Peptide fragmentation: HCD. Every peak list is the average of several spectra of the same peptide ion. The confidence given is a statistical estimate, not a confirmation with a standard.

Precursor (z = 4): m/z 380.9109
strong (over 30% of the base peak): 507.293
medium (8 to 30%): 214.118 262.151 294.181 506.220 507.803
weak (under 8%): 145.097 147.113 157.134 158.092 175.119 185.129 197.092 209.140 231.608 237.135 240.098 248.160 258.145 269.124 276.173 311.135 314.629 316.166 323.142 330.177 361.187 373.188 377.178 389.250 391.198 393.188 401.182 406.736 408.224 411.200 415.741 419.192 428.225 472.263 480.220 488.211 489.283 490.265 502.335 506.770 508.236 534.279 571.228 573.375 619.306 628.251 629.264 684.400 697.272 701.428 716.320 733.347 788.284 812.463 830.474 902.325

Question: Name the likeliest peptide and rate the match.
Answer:
* HVSSC[Carbamidomethyl]GC[Carbamidomethyl]NIEDSR, probability 0.99

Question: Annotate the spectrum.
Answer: {"158.092": "y1-NH3", "175.119": "y1", "209.140": "a2", "237.135": "b2", "262.151": "y2", "314.629": "b6^2+", "377.178": "y3", "393.188": "b4-H2O", "411.200": "b4", "488.211": "y4-H2O", "506.220": "y4", "571.228": "b5", "619.306": "y5", "628.251": "b6", "629.264": "b6 isotope", "716.320": "y6-NH3", "733.347": "y6", "788.284": "b7", "902.325": "b8"}

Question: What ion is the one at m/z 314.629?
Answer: You are looking at b6^2+ at m/z 314.629, which corresponds to the first 6 residues (HVSSCG), charge 2+.

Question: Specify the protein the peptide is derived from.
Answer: Glycine cleavage system transcriptional repressor (gcvR, P0A9I3), residues 28 to 40.

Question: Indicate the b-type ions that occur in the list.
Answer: b2, b4, b5, b6, b7 and b8.

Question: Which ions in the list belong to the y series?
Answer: y1, y2, y3, y4, y5 and y6.